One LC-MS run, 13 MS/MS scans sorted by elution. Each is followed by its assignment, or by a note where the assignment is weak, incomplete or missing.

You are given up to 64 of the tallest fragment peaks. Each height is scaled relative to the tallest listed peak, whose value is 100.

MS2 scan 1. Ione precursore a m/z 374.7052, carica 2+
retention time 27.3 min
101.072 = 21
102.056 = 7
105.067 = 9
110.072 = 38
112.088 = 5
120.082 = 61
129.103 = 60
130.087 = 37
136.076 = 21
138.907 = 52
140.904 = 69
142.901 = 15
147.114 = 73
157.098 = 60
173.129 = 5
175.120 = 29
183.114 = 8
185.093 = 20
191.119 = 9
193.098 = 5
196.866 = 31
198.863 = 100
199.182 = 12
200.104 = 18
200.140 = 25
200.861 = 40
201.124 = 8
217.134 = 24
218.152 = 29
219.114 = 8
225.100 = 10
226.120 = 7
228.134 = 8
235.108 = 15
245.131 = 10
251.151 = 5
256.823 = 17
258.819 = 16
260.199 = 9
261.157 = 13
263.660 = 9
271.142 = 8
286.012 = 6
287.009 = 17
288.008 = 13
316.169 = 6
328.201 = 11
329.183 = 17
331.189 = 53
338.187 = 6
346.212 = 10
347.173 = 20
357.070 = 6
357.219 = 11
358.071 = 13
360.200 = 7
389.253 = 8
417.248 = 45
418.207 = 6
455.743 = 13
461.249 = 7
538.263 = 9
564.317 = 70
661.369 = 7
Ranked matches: {"SPFAQAK": "confident"}
Assigned peaks:
147.114	y1
218.152	y2
346.212	y3
417.248	y4
564.317	y5
661.369	y6
331.189	y6^2
185.093	b2
129.103	y1-H2O
130.087	y1-NH3
200.140	y2-H2O
201.124	y2-NH3
328.201	y3-H2O
329.183	y3-NH3
157.098	a2
271.142	AQA internal
316.169	PFA internal
347.173	FAQ internal
101.072	imm Q
120.082	imm F

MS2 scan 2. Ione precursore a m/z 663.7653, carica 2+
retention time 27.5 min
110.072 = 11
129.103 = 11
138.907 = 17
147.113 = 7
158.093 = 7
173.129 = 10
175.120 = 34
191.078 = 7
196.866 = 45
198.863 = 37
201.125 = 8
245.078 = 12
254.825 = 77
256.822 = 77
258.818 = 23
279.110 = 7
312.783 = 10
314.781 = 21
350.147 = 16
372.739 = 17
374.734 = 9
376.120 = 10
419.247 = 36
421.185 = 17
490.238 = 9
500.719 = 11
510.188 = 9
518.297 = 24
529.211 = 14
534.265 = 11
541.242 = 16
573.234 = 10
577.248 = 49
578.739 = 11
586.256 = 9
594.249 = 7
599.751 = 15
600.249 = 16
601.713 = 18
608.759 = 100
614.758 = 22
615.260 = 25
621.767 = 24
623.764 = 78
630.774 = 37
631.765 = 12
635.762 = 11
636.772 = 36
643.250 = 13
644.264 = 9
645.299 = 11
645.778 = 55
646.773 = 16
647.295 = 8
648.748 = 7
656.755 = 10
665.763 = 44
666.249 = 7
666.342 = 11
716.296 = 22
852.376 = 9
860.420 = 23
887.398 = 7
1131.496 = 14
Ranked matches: no peptide assigned

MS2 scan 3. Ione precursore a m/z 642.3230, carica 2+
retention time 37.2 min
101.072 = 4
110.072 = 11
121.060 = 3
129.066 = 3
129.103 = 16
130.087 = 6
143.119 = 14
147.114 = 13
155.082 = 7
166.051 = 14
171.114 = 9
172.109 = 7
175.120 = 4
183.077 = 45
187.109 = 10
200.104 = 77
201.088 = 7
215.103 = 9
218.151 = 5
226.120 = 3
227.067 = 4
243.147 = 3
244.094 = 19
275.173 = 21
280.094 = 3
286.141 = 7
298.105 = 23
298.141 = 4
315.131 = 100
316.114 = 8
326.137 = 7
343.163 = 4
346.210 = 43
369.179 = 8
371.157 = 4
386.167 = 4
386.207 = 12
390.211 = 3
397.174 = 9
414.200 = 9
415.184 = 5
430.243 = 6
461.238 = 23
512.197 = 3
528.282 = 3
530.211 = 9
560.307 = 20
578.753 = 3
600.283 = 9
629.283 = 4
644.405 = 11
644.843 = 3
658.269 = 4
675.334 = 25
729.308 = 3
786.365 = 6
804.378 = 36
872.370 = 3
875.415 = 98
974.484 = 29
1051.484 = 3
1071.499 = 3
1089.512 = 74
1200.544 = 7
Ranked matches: none found

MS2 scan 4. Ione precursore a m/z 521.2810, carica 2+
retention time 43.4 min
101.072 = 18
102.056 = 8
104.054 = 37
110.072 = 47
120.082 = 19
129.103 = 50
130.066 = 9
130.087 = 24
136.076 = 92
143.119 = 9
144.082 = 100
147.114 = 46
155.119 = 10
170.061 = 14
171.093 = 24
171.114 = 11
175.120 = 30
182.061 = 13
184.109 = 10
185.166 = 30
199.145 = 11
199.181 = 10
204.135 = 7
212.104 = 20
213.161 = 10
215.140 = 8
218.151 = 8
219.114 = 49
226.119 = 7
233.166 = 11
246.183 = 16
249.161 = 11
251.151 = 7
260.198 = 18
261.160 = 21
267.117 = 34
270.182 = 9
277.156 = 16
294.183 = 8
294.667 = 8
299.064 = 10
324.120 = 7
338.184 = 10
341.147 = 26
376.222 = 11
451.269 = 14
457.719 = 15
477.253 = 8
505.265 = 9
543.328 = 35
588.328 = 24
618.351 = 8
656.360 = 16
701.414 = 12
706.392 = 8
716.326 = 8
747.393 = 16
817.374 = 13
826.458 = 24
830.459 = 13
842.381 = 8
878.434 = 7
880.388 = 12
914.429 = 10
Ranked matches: unassigned

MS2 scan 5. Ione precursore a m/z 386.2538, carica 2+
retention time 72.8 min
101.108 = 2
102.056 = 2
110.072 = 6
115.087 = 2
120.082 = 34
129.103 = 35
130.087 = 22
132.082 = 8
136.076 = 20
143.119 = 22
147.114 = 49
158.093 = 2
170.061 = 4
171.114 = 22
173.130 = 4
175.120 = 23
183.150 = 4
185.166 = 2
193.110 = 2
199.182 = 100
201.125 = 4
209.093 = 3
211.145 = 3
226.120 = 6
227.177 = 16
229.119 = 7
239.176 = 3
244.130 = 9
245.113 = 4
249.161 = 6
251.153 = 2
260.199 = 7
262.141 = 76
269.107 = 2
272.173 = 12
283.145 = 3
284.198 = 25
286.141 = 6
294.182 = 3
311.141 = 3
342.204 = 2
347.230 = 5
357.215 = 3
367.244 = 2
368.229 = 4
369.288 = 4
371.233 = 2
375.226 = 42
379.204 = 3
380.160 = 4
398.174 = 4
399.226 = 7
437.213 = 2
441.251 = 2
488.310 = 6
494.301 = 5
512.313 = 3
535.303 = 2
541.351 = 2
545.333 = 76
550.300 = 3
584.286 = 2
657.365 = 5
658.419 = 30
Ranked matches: {"LLGIIDK": "fairly confident"}
Assigned peaks:
147.114	y1
262.141	y2
375.226	y3
488.310	y4
545.333	y5
658.419	y6
227.177	b2
284.198	b3
129.103	y1-H2O
130.087	y1-NH3
244.130	y2-H2O
245.113	y2-NH3
357.215	y3-H2O
199.182	a2
143.119	LG-CO internal
171.114	LG internal
201.125	ID-CO internal
229.119	ID internal
342.204	IID internal
399.226	GIID internal
101.108	imm K

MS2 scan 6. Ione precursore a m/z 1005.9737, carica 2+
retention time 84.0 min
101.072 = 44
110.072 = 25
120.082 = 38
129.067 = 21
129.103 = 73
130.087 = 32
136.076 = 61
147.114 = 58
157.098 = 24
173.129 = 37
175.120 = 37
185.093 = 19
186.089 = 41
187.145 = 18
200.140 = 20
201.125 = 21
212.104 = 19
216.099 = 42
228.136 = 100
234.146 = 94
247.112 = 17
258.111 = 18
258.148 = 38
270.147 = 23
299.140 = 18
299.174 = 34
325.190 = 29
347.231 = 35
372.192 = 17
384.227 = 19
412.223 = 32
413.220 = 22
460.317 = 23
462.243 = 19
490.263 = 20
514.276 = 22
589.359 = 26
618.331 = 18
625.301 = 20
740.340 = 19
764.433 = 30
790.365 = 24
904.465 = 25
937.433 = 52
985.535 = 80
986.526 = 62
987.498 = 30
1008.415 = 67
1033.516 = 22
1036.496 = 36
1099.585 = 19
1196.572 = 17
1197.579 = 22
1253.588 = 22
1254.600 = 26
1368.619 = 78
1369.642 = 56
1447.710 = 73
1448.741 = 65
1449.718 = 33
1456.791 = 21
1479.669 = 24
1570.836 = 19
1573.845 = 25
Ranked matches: unidentified

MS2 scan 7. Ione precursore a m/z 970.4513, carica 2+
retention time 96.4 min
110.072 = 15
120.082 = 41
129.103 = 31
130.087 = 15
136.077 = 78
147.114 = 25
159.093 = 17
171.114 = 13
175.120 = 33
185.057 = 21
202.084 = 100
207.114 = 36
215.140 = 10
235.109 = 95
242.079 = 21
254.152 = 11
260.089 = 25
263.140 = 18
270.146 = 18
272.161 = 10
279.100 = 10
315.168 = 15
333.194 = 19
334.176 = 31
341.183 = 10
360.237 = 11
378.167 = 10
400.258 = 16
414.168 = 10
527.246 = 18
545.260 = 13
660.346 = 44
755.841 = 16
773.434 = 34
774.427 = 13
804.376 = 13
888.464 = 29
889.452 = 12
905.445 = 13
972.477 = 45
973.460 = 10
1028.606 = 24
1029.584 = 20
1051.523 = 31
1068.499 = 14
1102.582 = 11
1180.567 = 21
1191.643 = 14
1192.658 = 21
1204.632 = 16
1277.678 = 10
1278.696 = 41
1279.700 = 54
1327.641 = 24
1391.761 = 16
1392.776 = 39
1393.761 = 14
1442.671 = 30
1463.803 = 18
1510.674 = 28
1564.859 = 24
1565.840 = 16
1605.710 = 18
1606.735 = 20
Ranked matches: unknown

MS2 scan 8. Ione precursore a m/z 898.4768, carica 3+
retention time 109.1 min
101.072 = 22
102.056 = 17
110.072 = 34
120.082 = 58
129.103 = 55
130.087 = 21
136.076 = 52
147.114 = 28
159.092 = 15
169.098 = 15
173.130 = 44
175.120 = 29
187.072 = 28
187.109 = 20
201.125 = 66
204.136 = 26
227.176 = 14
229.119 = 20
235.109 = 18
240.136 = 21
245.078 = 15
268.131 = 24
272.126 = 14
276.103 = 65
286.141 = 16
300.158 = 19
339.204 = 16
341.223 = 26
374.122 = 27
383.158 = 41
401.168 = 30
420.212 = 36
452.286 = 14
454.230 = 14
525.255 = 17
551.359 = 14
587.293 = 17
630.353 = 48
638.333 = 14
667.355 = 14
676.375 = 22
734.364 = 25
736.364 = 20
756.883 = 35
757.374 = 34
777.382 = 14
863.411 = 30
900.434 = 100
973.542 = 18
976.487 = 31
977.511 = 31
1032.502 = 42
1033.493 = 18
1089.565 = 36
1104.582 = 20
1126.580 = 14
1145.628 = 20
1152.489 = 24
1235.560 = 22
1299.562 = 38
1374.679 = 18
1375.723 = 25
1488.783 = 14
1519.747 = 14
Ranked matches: none found

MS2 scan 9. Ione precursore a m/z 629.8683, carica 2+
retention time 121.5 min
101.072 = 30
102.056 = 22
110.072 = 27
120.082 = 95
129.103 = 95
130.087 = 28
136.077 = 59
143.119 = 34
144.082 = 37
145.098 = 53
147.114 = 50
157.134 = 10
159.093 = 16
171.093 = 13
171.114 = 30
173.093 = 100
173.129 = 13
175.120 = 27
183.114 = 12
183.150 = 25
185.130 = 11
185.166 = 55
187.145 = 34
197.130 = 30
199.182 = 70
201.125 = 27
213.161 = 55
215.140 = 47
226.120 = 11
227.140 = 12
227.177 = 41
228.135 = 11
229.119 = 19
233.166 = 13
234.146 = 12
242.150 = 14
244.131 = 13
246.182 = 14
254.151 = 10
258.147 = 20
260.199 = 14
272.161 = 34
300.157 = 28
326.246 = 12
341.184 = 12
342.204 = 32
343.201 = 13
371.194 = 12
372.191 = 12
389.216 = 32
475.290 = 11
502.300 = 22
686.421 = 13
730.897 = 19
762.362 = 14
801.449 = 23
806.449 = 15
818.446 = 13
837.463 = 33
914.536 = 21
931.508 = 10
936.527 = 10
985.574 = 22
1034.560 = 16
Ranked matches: {"ITLDDIILNTK": "tentative"}
Assigned peaks:
147.114	y1
475.290	y4
931.508	y8
215.140	b2
129.103	y1-H2O
130.087	y1-NH3
197.130	b2-H2O
187.145	a2
Likely also present: TAVALDAILNQK/2 at m/z 628.87, with b2 173.093, b3 272.161, y3 389.216, y4 502.300, y6 686.421, y7 801.449, y8 914.536, y9 985.574

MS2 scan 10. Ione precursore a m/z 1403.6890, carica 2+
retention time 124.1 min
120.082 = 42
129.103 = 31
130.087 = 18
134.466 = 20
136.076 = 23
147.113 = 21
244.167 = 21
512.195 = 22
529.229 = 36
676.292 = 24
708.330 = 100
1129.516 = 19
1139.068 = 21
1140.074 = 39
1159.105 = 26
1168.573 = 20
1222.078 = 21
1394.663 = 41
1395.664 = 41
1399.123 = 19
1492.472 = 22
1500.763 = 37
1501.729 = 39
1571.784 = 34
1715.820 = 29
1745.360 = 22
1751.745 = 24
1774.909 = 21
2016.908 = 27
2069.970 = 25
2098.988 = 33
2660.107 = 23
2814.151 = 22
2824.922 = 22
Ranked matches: unidentified

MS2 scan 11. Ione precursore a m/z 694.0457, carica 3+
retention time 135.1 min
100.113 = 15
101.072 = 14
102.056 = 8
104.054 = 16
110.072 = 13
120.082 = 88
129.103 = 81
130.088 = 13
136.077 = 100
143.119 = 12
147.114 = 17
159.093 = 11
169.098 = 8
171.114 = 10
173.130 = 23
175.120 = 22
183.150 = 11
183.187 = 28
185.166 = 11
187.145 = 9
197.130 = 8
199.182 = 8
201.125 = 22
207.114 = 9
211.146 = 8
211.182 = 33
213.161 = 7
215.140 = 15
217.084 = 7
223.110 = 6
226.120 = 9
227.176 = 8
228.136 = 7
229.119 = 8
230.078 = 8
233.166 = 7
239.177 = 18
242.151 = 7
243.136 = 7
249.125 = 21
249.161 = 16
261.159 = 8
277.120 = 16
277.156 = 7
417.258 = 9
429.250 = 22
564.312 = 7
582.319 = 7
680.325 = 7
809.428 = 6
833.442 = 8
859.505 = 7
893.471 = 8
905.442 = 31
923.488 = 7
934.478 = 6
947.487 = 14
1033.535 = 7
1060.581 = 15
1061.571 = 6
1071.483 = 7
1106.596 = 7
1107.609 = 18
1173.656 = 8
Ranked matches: {"MKLDYVLALKPEDFLER": "tentative"}
Assigned peaks:
175.120	y1
564.312	y4
905.442	y7
1033.535	y8
102.056	imm E
104.054	imm M
120.082	imm F
136.077	imm Y

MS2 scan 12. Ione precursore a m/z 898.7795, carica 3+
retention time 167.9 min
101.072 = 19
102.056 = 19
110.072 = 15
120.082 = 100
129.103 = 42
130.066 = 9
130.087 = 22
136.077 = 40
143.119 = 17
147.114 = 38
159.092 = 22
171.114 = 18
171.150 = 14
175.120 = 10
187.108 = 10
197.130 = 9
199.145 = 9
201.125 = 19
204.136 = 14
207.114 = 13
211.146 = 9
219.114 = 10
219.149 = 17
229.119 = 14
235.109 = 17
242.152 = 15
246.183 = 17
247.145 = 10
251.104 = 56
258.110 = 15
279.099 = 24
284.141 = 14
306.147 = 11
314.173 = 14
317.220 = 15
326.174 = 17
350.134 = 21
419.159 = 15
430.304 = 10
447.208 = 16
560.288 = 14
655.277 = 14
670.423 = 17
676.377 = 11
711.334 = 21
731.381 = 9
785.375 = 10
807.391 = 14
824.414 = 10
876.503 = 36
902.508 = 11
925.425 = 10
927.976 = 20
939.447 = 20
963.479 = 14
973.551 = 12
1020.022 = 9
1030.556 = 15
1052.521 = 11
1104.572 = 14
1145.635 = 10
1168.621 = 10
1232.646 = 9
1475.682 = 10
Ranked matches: {"VVDVENESAVQEGSDFLPWYLLGK": "fairly confident"}
Assigned peaks:
147.114	y1
204.136	y2
317.220	y3
430.304	y4
876.503	y7
1020.022	y18^2
199.145	b2
314.173	b3
785.375	b7
129.103	y1-H2O
130.087	y1-NH3
187.108	y2-NH3
925.425	b9-H2O
171.150	a2
447.208	PWY internal
560.288	LPWY internal
101.072	imm Q
102.056	imm E
120.082	imm F
136.077	imm Y
159.092	imm W
Likely also present: DYASFALAGAIGC(+57.02)GATHGAMTPIDVVK/3 at m/z 898.44, with y2 246.183, b2 279.099, b3 350.134, b6 655.277, y8 902.508, y9 973.551

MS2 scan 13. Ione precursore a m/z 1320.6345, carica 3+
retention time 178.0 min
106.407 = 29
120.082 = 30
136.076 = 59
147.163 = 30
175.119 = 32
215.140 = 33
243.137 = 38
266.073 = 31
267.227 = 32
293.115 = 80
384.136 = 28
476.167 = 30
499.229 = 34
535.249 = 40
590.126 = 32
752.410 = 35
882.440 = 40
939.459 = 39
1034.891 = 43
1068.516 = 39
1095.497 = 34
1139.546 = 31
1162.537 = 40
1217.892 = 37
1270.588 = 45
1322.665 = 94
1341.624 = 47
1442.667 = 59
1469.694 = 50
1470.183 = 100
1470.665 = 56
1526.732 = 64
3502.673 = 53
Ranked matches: unidentified

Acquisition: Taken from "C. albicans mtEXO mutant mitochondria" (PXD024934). Sample species: Candida albicans. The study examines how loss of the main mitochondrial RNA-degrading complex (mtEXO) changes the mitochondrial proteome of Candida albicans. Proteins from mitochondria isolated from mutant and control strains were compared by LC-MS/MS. Sample details: material: isolated mitochondria; extract: FASP trypsin digest. The digest was prepared with trypsin. Spectra were recorded on LTQ Orbitrap Elite using HCD fragmentation.